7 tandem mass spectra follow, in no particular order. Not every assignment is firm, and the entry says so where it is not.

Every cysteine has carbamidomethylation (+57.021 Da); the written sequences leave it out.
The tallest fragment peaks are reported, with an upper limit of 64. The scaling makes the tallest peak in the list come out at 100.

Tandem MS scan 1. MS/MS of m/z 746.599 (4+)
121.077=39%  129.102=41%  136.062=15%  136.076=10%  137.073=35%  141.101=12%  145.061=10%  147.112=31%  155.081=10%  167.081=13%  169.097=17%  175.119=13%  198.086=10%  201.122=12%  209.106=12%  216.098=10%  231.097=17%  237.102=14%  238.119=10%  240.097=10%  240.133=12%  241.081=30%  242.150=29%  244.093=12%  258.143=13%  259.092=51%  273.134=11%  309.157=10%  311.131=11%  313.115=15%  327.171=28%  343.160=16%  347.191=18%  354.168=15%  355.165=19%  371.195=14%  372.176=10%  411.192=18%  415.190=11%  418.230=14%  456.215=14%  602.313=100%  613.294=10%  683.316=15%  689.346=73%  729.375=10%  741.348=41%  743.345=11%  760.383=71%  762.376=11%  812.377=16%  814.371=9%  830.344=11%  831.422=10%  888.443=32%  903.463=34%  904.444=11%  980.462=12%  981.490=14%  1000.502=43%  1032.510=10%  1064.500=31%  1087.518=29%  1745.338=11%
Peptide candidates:
1) EELQAN(+0.98)GSAPAADKEEPAAAGSGAASPSAAEK [moderate, 80%]
2) EELQ(+0.98)ANGSAPAADKEEPAAAGSGAASPSAAEK [very weak, 5%]
The doubt is over which residue is modified.
Neutral mass: 2982.367 Da
Fragment matches (top candidate):
121.077=39%(n/a)  129.102=41%(y1-H2O)  136.062=15%(n/a)  136.076=10%(n/a)  137.073=35%(n/a)  141.101=12%(internal-AP-CO)  145.061=10%(internal-GS)  147.112=31%(y1)  155.081=10%(n/a)  167.081=13%(n/a)  169.097=17%(internal-AP)  175.119=13%(n/a)  198.086=10%(internal-GSA-H2O)  201.122=12%(n/a)  209.106=12%(n/a)  216.098=10%(internal-GSA)  231.097=17%(a2)  237.102=14%(n/a)  238.119=10%(n/a)  240.097=10%(n/a)  240.133=12%(internal-APA)  241.081=30%(b2-H2O)  242.150=29%(internal-LQ)  244.093=12%(internal-AN(+0.98)G)  258.143=13%(y2-H2O)  259.092=51%(b2)  273.134=11%(n/a)  309.157=10%(n/a)  311.131=11%(n/a)  313.115=15%(n/a)  327.171=28%(n/a)  343.160=16%(internal-ASPS)  347.191=18%(y3)  354.168=15%(b3-H2O)  355.165=19%(n/a)  371.195=14%(internal-ELQ)  372.176=10%(b3)  411.192=18%(n/a)  415.190=11%(n/a)  418.230=14%(y4)  456.215=14%(n/a)  602.313=100%(y6)  613.294=10%(n/a)  683.316=15%(b14-H2O²⁺)  689.346=73%(y7)  729.375=10%(n/a)  741.348=41%(n/a)  743.345=11%(y8-NH3)  760.383=71%(y8)  762.376=11%(n/a)  812.377=16%(n/a)  814.371=9%(n/a)  830.344=11%(b8)  831.422=10%(y9)  888.443=32%(y10)  903.463=34%(n/a)  904.444=11%(n/a)  980.462=12%(n/a)  981.490=14%(n/a)  1000.502=43%(n/a)  1032.510=10%(y12)  1064.500=31%(n/a)  1087.518=29%(n/a)  1745.338=11%(n/a)

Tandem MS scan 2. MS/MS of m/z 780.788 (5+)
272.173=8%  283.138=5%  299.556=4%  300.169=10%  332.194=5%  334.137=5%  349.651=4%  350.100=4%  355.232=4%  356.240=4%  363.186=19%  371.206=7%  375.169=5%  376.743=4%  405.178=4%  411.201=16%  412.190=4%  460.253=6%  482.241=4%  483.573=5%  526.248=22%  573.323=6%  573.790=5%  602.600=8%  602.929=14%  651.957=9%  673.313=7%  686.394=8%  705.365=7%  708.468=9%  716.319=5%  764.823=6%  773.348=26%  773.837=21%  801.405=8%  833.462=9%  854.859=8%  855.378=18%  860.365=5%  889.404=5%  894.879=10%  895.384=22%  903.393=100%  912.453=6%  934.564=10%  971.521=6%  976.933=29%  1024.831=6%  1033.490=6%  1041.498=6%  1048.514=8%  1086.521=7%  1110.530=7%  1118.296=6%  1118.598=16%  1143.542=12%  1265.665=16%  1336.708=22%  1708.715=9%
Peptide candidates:
1) AFIQLWAFDAVKGKCVLFPYGGCQGNGNKFYSEK [strong, 90%]
Theoretical neutral mass: 3898.8964 Da | Explained intensity: 54% | Neutral mass: 3898.904 Da
Fragment matches:
272.173=8%(internal-LW-CO)  283.138=5%(n/a)  299.556=4%(n/a)  300.169=10%(internal-LW)  332.194=5%(b3)  334.137=5%(internal-AFD)  349.651=4%(n/a)  350.100=4%(n/a)  355.232=4%(internal-IQL)  356.240=4%(n/a)  363.186=19%(y3)  371.206=7%(internal-LWA)  375.169=5%(n/a)  376.743=4%(n/a)  405.178=4%(internal-AFDA)  411.201=16%(n/a)  412.190=4%(n/a)  460.253=6%(b4)  482.241=4%(n/a)  483.573=5%(n/a)  526.248=22%(y4)  573.323=6%(n/a)  573.790=5%(n/a)  602.600=8%(y16³⁺)  602.929=14%(y16³⁺+i)  651.957=9%(n/a)  673.313=7%(y5)  686.394=8%(n/a)  705.365=7%(n/a)  708.468=9%(n/a)  716.319=5%(y12²⁺)  764.823=6%(y14-NH3²⁺)  773.348=26%(y14²⁺)  773.837=21%(n/a)  801.405=8%(y6)  833.462=9%(n/a)  854.859=8%(y15²⁺)  855.378=18%(n/a)  860.365=5%(n/a)  889.404=5%(n/a)  894.879=10%(y16-NH3²⁺)  895.384=22%(n/a)  903.393=100%(y16²⁺)  912.453=6%(n/a)  934.564=10%(n/a)  971.521=6%(n/a)  976.933=29%(y17²⁺)  1024.831=6%(n/a)  1033.490=6%(y18²⁺)  1041.498=6%(n/a)  1048.514=8%(n/a)  1086.521=7%(y9)  1110.530=7%(n/a)  1118.296=6%(n/a)  1118.598=16%(n/a)  1143.542=12%(y10)  1265.665=16%(n/a)  1336.708=22%(n/a)  1708.715=9%(y15)

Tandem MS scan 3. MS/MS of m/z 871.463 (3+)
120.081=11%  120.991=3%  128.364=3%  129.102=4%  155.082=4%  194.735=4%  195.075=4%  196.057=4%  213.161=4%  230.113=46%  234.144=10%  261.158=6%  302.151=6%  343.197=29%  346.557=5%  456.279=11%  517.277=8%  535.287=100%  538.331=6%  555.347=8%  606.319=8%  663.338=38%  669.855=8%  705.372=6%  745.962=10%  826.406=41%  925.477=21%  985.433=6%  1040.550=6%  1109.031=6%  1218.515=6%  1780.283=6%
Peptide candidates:
1) TQILVGVNKDEGTAFLVYGAPGFSK with an M+1 precursor [strong, 90%]
Theoretical neutral mass: 2610.3694 Da | Explained intensity: 84% | Neutral mass: 2611.367 Da (M+1 peak)
Fragment matches:
120.081=11%(imm. F)  120.991=3%(n/a)  128.364=3%(n/a)  129.102=4%(y1-H2O)  155.082=4%(internal-PG)  194.735=4%(n/a)  195.075=4%(n/a)  196.057=4%(n/a)  213.161=4%(internal-LV)  230.113=46%(b2)  234.144=10%(y2)  261.158=6%(internal-FL)  302.151=6%(internal-PGF)  343.197=29%(b3)  346.557=5%(n/a)  456.279=11%(b4)  517.277=8%(y5-H2O)  535.287=100%(y5)  538.331=6%(n/a)  555.347=8%(b5)  606.319=8%(y6)  663.338=38%(y7)  669.855=8%(b13-NH3²⁺)  705.372=6%(b14-NH3²⁺)  745.962=10%(n/a)  826.406=41%(y8)  925.477=21%(y9)  985.433=6%(n/a)  1040.550=6%(n/a)  1109.031=6%(n/a)  1218.515=6%(n/a)  1780.283=6%(n/a)

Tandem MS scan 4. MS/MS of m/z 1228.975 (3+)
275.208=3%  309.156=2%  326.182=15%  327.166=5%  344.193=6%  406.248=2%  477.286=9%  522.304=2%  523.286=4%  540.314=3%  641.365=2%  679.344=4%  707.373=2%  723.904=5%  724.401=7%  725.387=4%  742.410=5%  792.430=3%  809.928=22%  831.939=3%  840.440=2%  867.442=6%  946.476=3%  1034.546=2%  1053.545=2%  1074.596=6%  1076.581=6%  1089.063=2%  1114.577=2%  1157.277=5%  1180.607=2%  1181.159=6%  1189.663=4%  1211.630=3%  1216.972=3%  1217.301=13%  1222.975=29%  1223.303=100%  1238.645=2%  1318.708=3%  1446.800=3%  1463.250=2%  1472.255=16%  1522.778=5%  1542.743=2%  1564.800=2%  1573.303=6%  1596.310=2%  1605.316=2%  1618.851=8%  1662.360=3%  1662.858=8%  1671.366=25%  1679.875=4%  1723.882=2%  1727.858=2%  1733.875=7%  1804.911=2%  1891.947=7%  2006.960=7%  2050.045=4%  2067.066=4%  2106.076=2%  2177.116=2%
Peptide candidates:
1) QSKPVTTPEEIAQVATISAN(+0.98)GDKEIGNIISDAMKK [very strong, 99%]
Theoretical neutral mass: 3683.8928 Da | Explained intensity: 86% | Neutral mass: 3683.903 Da
Fragment matches:
275.208=3%(y2)  309.156=2%(n/a)  326.182=15%(b3-H2O)  327.166=5%(b3-NH3)  344.193=6%(b3)  406.248=2%(y3)  477.286=9%(y4)  522.304=2%(b5-H2O)  523.286=4%(b5-NH3)  540.314=3%(b5)  641.365=2%(b6)  679.344=4%(y6)  707.373=2%(n/a)  723.904=5%(y13²⁺)  724.401=7%(b7-H2O)  725.387=4%(b7-NH3)  742.410=5%(b7)  792.430=3%(y7)  809.928=22%(y15²⁺)  831.939=3%(b16-H2O²⁺)  840.440=2%(n/a)  867.442=6%(y16²⁺)  946.476=3%(y18²⁺)  1034.546=2%(n/a)  1053.545=2%(y20²⁺)  1074.596=6%(n/a)  1076.581=6%(y10)  1089.063=2%(y21²⁺)  1114.577=2%(y32³⁺)  1157.277=5%(y33³⁺)  1180.607=2%(n/a)  1181.159=6%(n/a)  1189.663=4%(y11)  1211.630=3%(n/a)  1216.972=3%(n/a)  1217.301=13%(n/a)  1222.975=29%(precursor-H2O³⁺)  1223.303=100%(precursor-NH3³⁺)  1238.645=2%(n/a)  1318.708=3%(y12)  1446.800=3%(y13)  1463.250=2%(y28-H2O²⁺)  1472.255=16%(y28²⁺)  1522.778=5%(y29²⁺)  1542.743=2%(n/a)  1564.800=2%(y30-NH3²⁺)  1573.303=6%(y30²⁺)  1596.310=2%(b31-NH3²⁺)  1605.316=2%(n/a)  1618.851=8%(y15)  1662.360=3%(y32-H2O²⁺)  1662.858=8%(b16-H2O)  1671.366=25%(y32²⁺)  1679.875=4%(n/a)  1723.882=2%(n/a)  1727.858=2%(n/a)  1733.875=7%(y16)  1804.911=2%(y17)  1891.947=7%(y18)  2006.960=7%(n/a)  2050.045=4%(b20-NH3)  2067.066=4%(b20)  2106.076=2%(y20)  2177.116=2%(y21)

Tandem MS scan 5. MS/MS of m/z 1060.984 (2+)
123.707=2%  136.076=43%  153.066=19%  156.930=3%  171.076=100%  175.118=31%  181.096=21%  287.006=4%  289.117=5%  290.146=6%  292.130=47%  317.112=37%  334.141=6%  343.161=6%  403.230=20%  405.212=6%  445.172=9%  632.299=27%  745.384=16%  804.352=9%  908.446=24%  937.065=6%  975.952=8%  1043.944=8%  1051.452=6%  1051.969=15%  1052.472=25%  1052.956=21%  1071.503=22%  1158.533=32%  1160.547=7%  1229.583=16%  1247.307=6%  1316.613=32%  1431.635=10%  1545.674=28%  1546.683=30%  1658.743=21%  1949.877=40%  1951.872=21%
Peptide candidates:
1) (+42.01)-EYQLNDSASYYLNDLDR [strong, 90%]
Theoretical neutral mass: 2119.9334 Da | Explained intensity: 68% | Neutral mass: 2119.953 Da
Fragment matches:
123.707=2%(n/a)  136.076=43%(imm. Y)  153.066=19%(n/a)  156.930=3%(n/a)  171.076=100%(n/a)  175.118=31%(y1)  181.096=21%(n/a)  287.006=4%(n/a)  289.117=5%(n/a)  290.146=6%(y2)  292.130=47%(internal-YQ)  317.112=37%(b2-H2O)  334.141=6%(n/a)  343.161=6%(internal-LND)  403.230=20%(y3)  405.212=6%(internal-YQL)  445.172=9%(b3-H2O)  632.299=27%(y5)  745.384=16%(y6)  804.352=9%(n/a)  908.446=24%(y7)  937.065=6%(n/a)  975.952=8%(n/a)  1043.944=8%(n/a)  1051.452=6%(n/a)  1051.969=15%(precursor-H2O²⁺)  1052.472=25%(precursor-NH3²⁺)  1052.956=21%(n/a)  1071.503=22%(y8)  1158.533=32%(y9)  1160.547=7%(n/a)  1229.583=16%(y10)  1247.307=6%(n/a)  1316.613=32%(y11)  1431.635=10%(y12)  1545.674=28%(y13)  1546.683=30%(y13+i)  1658.743=21%(y14)  1949.877=40%(y16)  1951.872=21%(n/a)

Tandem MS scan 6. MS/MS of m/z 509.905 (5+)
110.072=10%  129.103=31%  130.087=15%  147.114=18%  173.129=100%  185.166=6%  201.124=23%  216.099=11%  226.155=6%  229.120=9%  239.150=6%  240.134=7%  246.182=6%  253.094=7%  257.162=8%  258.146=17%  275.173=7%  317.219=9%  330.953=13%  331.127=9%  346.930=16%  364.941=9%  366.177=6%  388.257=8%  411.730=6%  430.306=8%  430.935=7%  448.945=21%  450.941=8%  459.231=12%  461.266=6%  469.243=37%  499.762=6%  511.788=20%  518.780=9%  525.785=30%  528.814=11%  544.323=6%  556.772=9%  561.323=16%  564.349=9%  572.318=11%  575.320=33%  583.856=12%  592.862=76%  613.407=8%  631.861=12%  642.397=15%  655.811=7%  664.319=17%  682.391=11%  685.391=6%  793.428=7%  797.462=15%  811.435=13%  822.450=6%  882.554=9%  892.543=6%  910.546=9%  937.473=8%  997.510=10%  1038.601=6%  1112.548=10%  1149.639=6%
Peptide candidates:
1) LDKSQIHDIVLVGGSTRIPKIQK [very strong, 99%]
Theoretical neutral mass: 2544.4752 Da | Explained intensity: 49% | Neutral mass: 2544.489 Da
Fragment matches:
110.072=10%(imm. H)  129.103=31%(y1-H2O)  130.087=15%(y1-NH3)  147.114=18%(y1)  173.129=100%(n/a)  185.166=6%(n/a)  201.124=23%(a2)  216.099=11%(internal-SQ)  226.155=6%(internal-PK)  229.120=9%(b2)  239.150=6%(n/a)  240.134=7%(n/a)  246.182=6%(n/a)  253.094=7%(internal-HD)  257.162=8%(y2-H2O)  258.146=17%(y2-NH3)  275.173=7%(y2)  317.219=9%(n/a)  330.953=13%(n/a)  331.127=9%(n/a)  346.930=16%(n/a)  364.941=9%(n/a)  366.177=6%(internal-IHD)  388.257=8%(y3)  411.730=6%(b7²⁺)  430.306=8%(n/a)  430.935=7%(n/a)  448.945=21%(n/a)  450.941=8%(n/a)  459.231=12%(n/a)  461.266=6%(n/a)  469.243=37%(b8²⁺)  499.762=6%(n/a)  511.788=20%(n/a)  518.780=9%(n/a)  525.785=30%(b9²⁺)  528.814=11%(n/a)  544.323=6%(n/a)  556.772=9%(n/a)  561.323=16%(n/a)  564.349=9%(y10²⁺)  572.318=11%(n/a)  575.320=33%(b10²⁺)  583.856=12%(y11-H2O²⁺)  592.862=76%(y11²⁺)  613.407=8%(y5)  631.861=12%(b11²⁺)  642.397=15%(y12²⁺)  655.811=7%(n/a)  664.319=17%(n/a)  682.391=11%(n/a)  685.391=6%(b6)  793.428=7%(n/a)  797.462=15%(n/a)  811.435=13%(n/a)  822.450=6%(b7)  882.554=9%(n/a)  892.543=6%(n/a)  910.546=9%(n/a)  937.473=8%(b8)  997.510=10%(n/a)  1038.601=6%(n/a)  1112.548=10%(n/a)  1149.639=6%(b10)

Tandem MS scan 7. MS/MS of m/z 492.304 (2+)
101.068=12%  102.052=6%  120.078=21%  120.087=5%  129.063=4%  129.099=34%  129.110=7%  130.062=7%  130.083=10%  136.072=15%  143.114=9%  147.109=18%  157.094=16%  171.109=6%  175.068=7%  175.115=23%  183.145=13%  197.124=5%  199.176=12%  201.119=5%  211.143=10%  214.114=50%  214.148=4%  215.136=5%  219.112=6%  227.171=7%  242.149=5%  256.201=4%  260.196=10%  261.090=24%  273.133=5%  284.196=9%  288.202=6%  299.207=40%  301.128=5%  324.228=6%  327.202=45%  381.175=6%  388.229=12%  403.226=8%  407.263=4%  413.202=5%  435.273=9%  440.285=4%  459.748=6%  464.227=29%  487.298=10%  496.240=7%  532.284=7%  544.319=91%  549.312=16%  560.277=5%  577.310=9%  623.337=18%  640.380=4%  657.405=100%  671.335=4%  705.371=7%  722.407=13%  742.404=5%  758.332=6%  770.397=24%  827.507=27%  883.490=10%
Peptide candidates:
1) (+43.01)-LGIIGVVNR [very strong, 99%]
Theoretical neutral mass: 982.5924 Da | Explained intensity: 37% | Neutral mass: 982.593 Da
Fragment matches:
101.068=12%(n/a)  102.052=6%(n/a)  120.078=21%(n/a)  120.087=5%(n/a)  129.063=4%(n/a)  129.099=34%(n/a)  129.110=7%(n/a)  130.062=7%(n/a)  130.083=10%(n/a)  136.072=15%(n/a)  143.114=9%(n/a)  147.109=18%(n/a)  157.094=16%(n/a)  171.109=6%(n/a)  175.068=7%(n/a)  175.115=23%(n/a)  183.145=13%(n/a)  197.124=5%(n/a)  199.176=12%(n/a)  201.119=5%(n/a)  211.143=10%(n/a)  214.114=50%(n/a)  214.148=4%(n/a)  215.136=5%(n/a)  219.112=6%(n/a)  227.171=7%(n/a)  242.149=5%(n/a)  256.201=4%(n/a)  260.196=10%(n/a)  261.090=24%(n/a)  273.133=5%(n/a)  284.196=9%(internal-GII)  288.202=6%(n/a)  299.207=40%(a3)  301.128=5%(n/a)  324.228=6%(n/a)  327.202=45%(b3)  381.175=6%(n/a)  388.229=12%(y3)  403.226=8%(n/a)  407.263=4%(n/a)  413.202=5%(n/a)  435.273=9%(n/a)  440.285=4%(b4)  459.748=6%(n/a)  464.227=29%(n/a)  487.298=10%(y4)  496.240=7%(n/a)  532.284=7%(n/a)  544.319=91%(y5)  549.312=16%(n/a)  560.277=5%(n/a)  577.310=9%(n/a)  623.337=18%(n/a)  640.380=4%(y6-NH3)  657.405=100%(y6)  671.335=4%(n/a)  705.371=7%(n/a)  722.407=13%(n/a)  742.404=5%(n/a)  758.332=6%(n/a)  770.397=24%(n/a)  827.507=27%(y8)  883.490=10%(n/a)

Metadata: The origin of the sample is Homo sapiens. The digestion used trypsin. The fragmentation method was HCD.